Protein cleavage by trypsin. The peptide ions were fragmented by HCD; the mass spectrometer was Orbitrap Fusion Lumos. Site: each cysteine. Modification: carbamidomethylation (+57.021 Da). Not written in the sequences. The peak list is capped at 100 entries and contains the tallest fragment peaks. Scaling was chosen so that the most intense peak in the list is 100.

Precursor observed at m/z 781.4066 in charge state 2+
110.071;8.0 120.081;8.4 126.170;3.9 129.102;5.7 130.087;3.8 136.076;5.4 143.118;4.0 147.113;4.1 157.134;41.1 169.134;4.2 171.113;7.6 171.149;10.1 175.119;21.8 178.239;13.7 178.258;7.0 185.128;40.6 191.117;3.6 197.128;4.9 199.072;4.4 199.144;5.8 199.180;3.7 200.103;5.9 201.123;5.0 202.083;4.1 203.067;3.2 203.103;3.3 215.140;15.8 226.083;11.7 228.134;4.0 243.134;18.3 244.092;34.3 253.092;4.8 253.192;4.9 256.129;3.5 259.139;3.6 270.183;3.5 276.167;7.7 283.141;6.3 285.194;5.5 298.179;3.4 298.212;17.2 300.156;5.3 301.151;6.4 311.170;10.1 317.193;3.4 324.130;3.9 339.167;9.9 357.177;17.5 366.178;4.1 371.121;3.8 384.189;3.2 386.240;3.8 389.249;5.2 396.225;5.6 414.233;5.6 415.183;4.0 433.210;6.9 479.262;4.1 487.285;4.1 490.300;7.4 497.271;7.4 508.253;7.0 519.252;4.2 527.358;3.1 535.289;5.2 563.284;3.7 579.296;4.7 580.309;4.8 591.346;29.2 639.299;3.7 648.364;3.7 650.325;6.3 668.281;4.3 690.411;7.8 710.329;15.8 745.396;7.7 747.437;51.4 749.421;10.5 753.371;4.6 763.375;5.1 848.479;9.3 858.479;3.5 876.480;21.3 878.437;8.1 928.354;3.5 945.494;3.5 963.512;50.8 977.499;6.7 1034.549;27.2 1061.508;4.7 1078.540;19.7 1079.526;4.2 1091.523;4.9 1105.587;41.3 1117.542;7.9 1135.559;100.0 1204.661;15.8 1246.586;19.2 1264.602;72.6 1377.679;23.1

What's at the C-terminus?
Arginine, R.

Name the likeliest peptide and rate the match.
ALLEGDSEGVTTLTR (0.99)

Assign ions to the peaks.
a2 157.13; y1 175.12; b2 185.13; internal-TL-H2O 197.13; internal-VT 201.12; internal-DS 203.07; internal-TT 203.10; internal-TL 215.14; internal-LE 243.13; y2-NH3 259.14; y2 276.17; b3 298.21; internal-LEG 300.16; y3 389.25; internal-LEGD 415.18; y4 490.30; y5 591.35; y6 690.41; y7 747.44; y8 876.48; y9-H2O 945.49; y9 963.51; y10-NH3 1061.51; y10 1078.54; y11-H2O 1117.54; y11 1135.56; y12-H2O 1246.59; y12 1264.60; y13 1377.68
Looks chimeric with: ENIVAGEVTLTGTTR (2+), giving b2 244.09; b3 357.18; y6 648.36; y8 848.48; y10 1034.55; y11 1105.59; y12 1204.66